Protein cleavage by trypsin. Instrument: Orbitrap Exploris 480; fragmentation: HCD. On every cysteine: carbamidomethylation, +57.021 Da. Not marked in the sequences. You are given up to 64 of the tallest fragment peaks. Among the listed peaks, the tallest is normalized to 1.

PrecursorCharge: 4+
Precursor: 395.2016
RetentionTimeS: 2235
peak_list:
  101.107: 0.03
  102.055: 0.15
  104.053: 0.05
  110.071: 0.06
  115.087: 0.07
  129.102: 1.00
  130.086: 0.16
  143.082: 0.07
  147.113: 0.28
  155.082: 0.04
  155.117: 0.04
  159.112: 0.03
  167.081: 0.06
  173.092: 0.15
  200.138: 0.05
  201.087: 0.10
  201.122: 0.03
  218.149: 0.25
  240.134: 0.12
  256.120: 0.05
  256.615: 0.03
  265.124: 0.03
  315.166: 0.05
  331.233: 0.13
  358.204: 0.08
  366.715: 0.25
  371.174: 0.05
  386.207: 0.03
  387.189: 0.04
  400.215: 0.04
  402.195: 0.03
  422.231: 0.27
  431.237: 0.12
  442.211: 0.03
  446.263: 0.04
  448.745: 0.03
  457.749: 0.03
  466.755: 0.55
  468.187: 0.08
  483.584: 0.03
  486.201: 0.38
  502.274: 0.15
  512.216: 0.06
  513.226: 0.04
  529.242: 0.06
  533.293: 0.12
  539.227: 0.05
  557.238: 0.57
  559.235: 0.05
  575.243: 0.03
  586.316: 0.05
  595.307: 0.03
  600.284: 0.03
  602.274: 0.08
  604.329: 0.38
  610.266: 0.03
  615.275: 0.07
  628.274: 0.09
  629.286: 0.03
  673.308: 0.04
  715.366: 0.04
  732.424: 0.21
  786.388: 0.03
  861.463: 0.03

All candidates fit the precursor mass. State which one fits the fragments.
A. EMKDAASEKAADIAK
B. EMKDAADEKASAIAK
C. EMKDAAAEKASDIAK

Option C. The number of matched b and y ions is 9 for A, 8 for B and 15 for C.

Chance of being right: 99%
Labelled peaks: 101.107 -> immonium K; 102.055 -> a1; 104.053 -> immonium M; 115.087 -> int AA-CO; 129.102 -> y1-H2O; 130.086 -> y1-NH3; 143.082 -> int AA; 147.113 -> y1; 173.092 -> int AE-CO; 200.138 -> y2-H2O; 201.087 -> int AE; 201.122 -> y2-NH3; 218.149 -> y2; 315.166 -> int KDA; 331.233 -> y3; 358.204 -> y7-NH3++; 366.715 -> y7++; 371.174 -> b3-H2O; 387.189 -> int ASDI; 400.215 -> int AAEK; 402.195 -> int KASD; 422.231 -> y8-H2O++; 431.237 -> y8++; 446.263 -> y4; 457.749 -> y9-H2O++; 466.755 -> y9++; 483.584 -> y14+++; 486.201 -> b4-H2O; 502.274 -> y10++; 533.293 -> y5; 557.238 -> b5-H2O; 575.243 -> b5; 586.316 -> y6-H2O; 595.307 -> y12++; 604.329 -> y6; 615.275 -> b12-H2O++; 628.274 -> b6-H2O; 732.424 -> y7; 861.463 -> y8